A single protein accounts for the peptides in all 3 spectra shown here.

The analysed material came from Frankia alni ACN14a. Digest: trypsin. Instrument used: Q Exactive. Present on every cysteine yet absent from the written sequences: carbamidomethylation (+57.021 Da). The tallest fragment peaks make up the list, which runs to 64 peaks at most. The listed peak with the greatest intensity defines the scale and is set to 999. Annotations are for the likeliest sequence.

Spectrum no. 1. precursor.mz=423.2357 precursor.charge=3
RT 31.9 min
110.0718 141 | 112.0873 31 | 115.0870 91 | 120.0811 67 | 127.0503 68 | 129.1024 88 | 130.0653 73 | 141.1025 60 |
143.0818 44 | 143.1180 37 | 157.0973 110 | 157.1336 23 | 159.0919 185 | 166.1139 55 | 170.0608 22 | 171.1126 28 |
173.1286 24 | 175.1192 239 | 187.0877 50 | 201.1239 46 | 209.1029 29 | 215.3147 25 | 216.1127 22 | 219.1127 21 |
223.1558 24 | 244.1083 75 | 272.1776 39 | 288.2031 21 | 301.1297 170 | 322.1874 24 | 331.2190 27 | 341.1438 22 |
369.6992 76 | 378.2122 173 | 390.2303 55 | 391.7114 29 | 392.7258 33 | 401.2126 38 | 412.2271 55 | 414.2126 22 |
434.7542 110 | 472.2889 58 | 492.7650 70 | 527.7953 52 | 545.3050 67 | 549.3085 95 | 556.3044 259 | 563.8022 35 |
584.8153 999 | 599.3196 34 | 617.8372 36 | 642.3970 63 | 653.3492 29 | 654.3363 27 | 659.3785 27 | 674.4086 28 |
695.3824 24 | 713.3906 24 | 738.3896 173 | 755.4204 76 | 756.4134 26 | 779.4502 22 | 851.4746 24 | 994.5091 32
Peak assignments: 112.0873 [immonium R-NH3]; 129.1024 [a2+]; 157.0973 [b2+]; 159.0919 [immonium W]; 175.1192 [y1+]; 216.1127 [int(GW-CO)]; 244.1083 [int(GW)]; 301.1297 [int(GGW)]; 369.6992 [y6-NH3++]; 378.2122 [y6++]; 401.2126 [y3+]; 414.2126 [int(GGWL)]; 434.7542 [y7++]; 527.7953 [y8++]; 556.3044 [y9++]; 584.8153 [y10++]; 738.3896 [y6-NH3+]; 755.4204 [y6+]; 851.4746 [y7-NH3+]
Putative IDs:
* VGGWLPTRPER (prob. 99%)

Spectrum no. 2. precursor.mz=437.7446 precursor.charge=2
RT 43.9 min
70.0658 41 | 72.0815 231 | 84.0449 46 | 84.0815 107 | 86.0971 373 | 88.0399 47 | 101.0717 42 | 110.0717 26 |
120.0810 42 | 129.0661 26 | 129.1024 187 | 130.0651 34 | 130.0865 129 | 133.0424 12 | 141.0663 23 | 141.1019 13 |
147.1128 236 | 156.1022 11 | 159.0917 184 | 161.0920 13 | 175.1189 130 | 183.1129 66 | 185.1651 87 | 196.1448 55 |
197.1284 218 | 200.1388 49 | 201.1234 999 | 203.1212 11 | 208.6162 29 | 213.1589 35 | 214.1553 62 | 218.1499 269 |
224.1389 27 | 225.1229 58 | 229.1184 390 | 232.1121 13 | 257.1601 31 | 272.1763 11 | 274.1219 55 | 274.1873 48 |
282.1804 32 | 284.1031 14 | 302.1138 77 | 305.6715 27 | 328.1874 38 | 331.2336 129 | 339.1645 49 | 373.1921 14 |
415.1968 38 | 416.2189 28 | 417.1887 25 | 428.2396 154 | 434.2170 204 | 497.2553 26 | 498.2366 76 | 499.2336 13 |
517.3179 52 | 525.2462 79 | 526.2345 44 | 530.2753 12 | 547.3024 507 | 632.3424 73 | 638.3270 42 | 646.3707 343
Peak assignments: 72.0815 [immonium V]; 86.0971 [immonium L/I]; 88.0399 [a1+]; 133.0424 [immonium C(cam)]; 175.1189 [y1+]; 185.1651 [int(LV-CO)]; 201.1234 [a2+]; 213.1589 [int(LV)]; 229.1184 [b2+]; 257.1601 [y2-NH3+]; 274.1219 [int(LC)]; 274.1873 [y2+]; 328.1874 [b3+]; 373.1921 [int(VLC)]; 417.1887 [y3-NH3+]; 434.2170 [y3+]; 530.2753 [y4-NH3+]; 547.3024 [y4+]; 646.3707 [y5+]
Putative IDs:
* DLVLCVR (prob. 99%)

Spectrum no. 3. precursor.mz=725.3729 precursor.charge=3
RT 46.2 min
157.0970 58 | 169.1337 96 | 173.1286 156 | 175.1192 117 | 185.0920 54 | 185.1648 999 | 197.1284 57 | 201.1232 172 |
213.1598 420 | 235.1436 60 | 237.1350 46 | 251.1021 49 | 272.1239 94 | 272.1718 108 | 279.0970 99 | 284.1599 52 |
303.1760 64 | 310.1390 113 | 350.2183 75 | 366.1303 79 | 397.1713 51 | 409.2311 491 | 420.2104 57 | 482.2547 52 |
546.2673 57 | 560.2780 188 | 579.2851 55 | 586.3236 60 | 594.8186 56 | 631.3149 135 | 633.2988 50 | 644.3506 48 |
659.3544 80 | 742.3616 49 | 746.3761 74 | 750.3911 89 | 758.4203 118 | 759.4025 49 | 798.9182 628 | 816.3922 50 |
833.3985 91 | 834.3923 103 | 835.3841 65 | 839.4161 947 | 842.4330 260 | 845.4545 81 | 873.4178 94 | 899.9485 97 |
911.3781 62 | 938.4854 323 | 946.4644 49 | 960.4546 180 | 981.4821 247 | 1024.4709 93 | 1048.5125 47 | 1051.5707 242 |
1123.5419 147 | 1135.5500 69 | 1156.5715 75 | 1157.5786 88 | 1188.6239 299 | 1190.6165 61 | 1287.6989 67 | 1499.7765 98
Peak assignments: 157.0970 [int(SP-CO)]; 169.1337 [int(VP-CO)]; 175.1192 [y1+]; 185.0920 [int(SP)]; 185.1648 [a2+]; 197.1284 [int(VP)]; 213.1598 [b2+]; 237.1350 [int(VH)]; 251.1021 [int(YD-CO)]; 272.1718 [y2+]; 279.0970 [int(YD)]; 310.1390 [int(PPD)]; 350.2183 [int(VHL)]; 366.1303 [int(YDS)]; 397.1713 [int(DSPP)]; 409.2311 [y3+]; 420.2104 [y7++]; 546.2673 [int(PPDVH)]; 594.8186 [y10++]; 644.3506 [y11++]; 659.3544 [int(PPDVHL)]; 742.3616 [y6+]; 750.3911 [y13++]; 798.9182 [y14++]; 839.4161 [y7+]; 842.4330 [y15++]; 899.9485 [y16++]; 938.4854 [y8+]; 981.4821 [y17++]; 1051.5707 [y9+]; 1123.5419 [b10+]; 1188.6239 [y10+]; 1287.6989 [y11+]; 1499.7765 [y13+]
Putative IDs:
* IVYDSPPDVHLVPAFDHPR (prob. 99%)
Another precursor seems to contribute: AAEVGVGFVDAPVSGGQAGAEAGR, 3+, precursor 724.69. Ions: 272.1239 [b3+]; 303.1760 [y3+]; 560.2780 [y6+]; 631.3149 [y7+]; 816.3922 [y9+]; 873.4178 [y10+]; 960.4546 [y11+]; 1156.5715 [y13+]

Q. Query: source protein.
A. Nucleotidyltransferase (FRAAL6649, Q0RBB4).

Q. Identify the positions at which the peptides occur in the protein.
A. DLVLCVR (160-166), IVYDSPPDVHLVPAFDHPR (186-204), VGGWLPTRPER (213-223).

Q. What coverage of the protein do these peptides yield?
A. The protein has 355 residues and they cover 37 of them (10%).